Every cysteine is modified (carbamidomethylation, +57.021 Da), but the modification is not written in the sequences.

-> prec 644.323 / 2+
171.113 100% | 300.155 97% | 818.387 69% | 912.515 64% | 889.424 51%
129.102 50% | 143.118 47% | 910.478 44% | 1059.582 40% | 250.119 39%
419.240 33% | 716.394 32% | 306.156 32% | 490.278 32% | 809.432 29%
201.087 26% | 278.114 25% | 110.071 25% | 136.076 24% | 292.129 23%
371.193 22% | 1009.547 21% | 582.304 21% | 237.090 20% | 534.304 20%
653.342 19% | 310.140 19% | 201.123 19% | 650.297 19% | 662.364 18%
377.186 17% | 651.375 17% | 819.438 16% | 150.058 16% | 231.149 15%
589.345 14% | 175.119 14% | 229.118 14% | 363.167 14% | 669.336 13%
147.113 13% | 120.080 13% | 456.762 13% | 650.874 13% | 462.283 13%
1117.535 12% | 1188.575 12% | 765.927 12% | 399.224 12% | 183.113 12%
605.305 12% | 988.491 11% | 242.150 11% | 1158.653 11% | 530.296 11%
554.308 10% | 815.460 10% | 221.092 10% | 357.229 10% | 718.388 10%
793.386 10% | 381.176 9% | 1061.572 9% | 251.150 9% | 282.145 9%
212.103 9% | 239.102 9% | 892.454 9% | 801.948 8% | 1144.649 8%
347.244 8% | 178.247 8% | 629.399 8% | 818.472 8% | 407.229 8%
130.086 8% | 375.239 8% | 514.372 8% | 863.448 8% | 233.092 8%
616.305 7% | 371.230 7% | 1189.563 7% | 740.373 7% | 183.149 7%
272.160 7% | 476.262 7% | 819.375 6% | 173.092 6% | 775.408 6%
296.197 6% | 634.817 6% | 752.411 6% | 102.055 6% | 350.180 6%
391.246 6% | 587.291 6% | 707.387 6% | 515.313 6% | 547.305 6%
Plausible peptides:
#1 VAEVAPAHIYSM, probability 99%
Chemical formula: C58H90N14O17S
Intensity explained: 38%
Observed mass: 1286.631 Da
Order not shown by the fragments: P6-A7, I9-Y10
Explained peaks: 102.055 (imm(E)) | 110.071 (imm(H)) | 136.076 (imm(Y)) | 143.118 (a2) | 150.058 (y1) | 171.113 (b2) | 237.090 (y2) | 272.160 (a3) | 282.145 (b3-H2O) | 300.155 (b3) | 306.156 (internal PAH) | 371.193 (internal AEVA) | 371.230 (a4) | 399.224 (b4) | 419.240 (internal PAHI) | 582.304 (internal PAHIY) | 650.297 (y5) | 669.336 (internal PAHIYS) | 775.408 (b8) | 818.387 (y7) | 889.424 (y8) | 988.491 (y9) | 1117.535 (y10) | 1188.575 (y11)

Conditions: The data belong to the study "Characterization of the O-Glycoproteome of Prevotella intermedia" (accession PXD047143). Material from Prevotella intermedia ATCC 25611 = DSM 20706 was analysed. Conditions of this sample: strain: ATCC 25611. Proteolytic enzyme: trypsin. The data come from Orbitrap Fusion Lumos.